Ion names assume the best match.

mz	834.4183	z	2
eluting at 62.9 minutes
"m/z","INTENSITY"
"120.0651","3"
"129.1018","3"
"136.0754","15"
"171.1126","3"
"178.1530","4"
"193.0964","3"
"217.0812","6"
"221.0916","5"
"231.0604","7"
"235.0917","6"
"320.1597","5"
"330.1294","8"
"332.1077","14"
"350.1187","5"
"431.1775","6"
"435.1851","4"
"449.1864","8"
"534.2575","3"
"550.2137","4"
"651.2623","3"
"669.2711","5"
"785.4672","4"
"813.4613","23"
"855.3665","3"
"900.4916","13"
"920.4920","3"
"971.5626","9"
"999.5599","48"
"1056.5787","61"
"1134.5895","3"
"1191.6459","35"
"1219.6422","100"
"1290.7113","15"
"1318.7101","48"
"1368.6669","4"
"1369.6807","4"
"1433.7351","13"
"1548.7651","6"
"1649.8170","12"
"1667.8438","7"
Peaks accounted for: 120.0651 -> y1+; 136.0754 -> Imm-Y; 171.1126 -> b2+; 193.0964 -> GY-CO internal; 217.0812 -> y2-H2O+; 221.0916 -> GY internal; 231.0604 -> DD internal; 235.0917 -> y2+; 320.1597 -> VGY internal; 330.1294 -> VDD internal; 332.1077 -> y3-H2O+; 350.1187 -> y3+; 431.1775 -> y4-H2O+; 435.1851 -> GYVD internal; 449.1864 -> y4+; 651.2623 -> y6-H2O+; 669.2711 -> y6+; 785.4672 -> a7+; 813.4613 -> b7+; 855.3665 -> y8+; 900.4916 -> b8+; 971.5626 -> a9+; 999.5599 -> b9+; 1056.5787 -> b10+; 1191.6459 -> a11+; 1219.6422 -> b11+; 1290.7113 -> a12+; 1318.7101 -> b12+; 1368.6669 -> y12+; 1369.6807 -> y12+ isotope; 1433.7351 -> b13+; 1548.7651 -> b14+
First choice: LGEPRFISVGYVDDT 99%
Mods: none | Molecular formula: C75H114N18O25 | Calculated monoisotopic mass: 1666.8203 Da | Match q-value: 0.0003 | Neutral mass: 1666.822 Da | Order not fixed by the main ion series: L1-G2, P4-I7

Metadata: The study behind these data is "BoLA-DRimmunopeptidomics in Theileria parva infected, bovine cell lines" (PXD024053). Sample organism: Bos taurus. A protease was not used on the sample before the peptides were measured.